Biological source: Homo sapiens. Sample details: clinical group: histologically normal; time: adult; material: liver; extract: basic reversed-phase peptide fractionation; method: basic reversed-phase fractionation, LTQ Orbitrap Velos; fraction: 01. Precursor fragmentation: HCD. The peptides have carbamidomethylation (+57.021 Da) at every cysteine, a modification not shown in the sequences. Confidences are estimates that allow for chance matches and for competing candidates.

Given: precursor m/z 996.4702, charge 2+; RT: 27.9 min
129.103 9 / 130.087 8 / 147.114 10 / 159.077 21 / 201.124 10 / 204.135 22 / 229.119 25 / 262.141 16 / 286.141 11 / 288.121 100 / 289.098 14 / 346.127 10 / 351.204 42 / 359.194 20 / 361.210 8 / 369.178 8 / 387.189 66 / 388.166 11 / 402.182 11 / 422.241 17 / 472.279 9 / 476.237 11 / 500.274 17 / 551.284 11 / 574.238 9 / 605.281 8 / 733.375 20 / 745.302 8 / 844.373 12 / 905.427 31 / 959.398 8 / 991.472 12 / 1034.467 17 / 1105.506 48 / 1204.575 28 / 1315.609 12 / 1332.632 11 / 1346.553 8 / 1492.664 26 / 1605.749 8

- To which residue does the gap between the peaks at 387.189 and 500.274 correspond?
  They sit 113.085 apart, and that matches leucine or isoleucine (L/I) (residue mass 113.084).

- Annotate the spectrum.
  129.103 y1-H2O, 130.087 y1-NH3, 147.114 y1, 159.077 b2, 201.124 internal EV-CO, 229.119 internal EV, 262.141 y2, 286.141 internal GEV, 288.121 b3, 289.098 internal CQ, 359.194 a4, 361.210 y3, 369.178 b4-H2O, 387.189 b4, 388.166 internal CQV, 402.182 internal ICQ, 472.279 a5, 476.237 y4, 500.274 b5, 605.281 y5, 733.375 y6, 905.427 y8, 1034.467 y9, 1105.506 y10, 1204.575 y11, 1315.609 y12-NH3, 1332.632 y12, 1492.664 y13, 1605.749 y14

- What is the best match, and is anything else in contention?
  TGEVICQVAEGDKEDVDK [0.99]

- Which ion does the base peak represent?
  At m/z 288.121: b3, corresponding to the first 3 residues (TGE), charge 1+.

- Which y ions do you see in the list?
  y1, y2, y3, y4, y5, y6, y8, y9, y10, y11, y12, y13 and y14.

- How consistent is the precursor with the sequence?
  The theoretical m/z is 996.4650, which gives an error of +5.3 ppm.

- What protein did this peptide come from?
  Aldehyde dehydrogenase, mitochondrial (ALDH2, P05091), residues 61 to 78.